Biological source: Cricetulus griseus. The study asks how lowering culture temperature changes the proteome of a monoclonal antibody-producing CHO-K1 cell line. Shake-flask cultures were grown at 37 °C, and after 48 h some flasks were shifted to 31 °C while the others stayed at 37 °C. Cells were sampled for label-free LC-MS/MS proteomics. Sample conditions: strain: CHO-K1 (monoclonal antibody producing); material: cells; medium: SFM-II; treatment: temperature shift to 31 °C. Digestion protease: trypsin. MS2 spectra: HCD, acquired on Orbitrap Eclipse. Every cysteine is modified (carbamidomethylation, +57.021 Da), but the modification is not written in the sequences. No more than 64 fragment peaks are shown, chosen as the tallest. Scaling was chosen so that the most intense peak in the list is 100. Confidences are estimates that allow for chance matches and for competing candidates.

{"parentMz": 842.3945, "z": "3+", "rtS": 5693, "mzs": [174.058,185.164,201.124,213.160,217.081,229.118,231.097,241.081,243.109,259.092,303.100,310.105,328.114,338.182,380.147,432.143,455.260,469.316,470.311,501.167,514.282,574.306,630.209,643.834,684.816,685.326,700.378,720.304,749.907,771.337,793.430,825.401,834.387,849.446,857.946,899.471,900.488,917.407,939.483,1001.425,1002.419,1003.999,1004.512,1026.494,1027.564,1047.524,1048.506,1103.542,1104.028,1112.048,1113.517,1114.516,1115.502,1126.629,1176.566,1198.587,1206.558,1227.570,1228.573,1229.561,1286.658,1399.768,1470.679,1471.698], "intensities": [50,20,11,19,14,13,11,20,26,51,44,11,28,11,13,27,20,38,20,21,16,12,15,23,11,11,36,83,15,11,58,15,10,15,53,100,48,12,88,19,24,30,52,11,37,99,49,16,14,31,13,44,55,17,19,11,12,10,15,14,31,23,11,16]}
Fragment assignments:
mz,ion
174.058,b_1
185.164,internal VL-CO
201.124,internal EV-CO
213.160,internal VL
217.081,internal ES
229.118,internal EV
231.097,internal EE-CO
241.081,internal EE-H2O
259.092,internal EE
303.100,b_2
338.182,y_2
380.147,internal SEY
432.143,b_3
501.167,b_4-H2O
514.282,y_8 2+
574.306,y_4
630.209,b_5-H2O
643.834,y_10 2+
700.378,y_11 2+
749.907,y_12 2+
793.430,y_13 2+
849.446,y_14-NH3 2+
857.946,y_14 2+
899.471,y_7
939.483,y_15 2+
1003.999,y_16 2+
1027.564,y_8
1047.524,y_17 2+
1103.542,y_18-NH3 2+
1112.048,y_18 2+
1126.629,y_9
1176.566,y_19 2+
1286.658,y_10
1399.768,y_11
Peptide candidates:
1) [Acetyl]-MEESEYESVLCVKPEVHVYR [very high]
Elemental formula: C110H169N27O37S2; Calculated monoisotopic mass: 2524.1614 Da; Mass error: +0.1 ppm; Share of listed intensity explained: 60%; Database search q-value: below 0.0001; Neutral mass: 2524.162 Da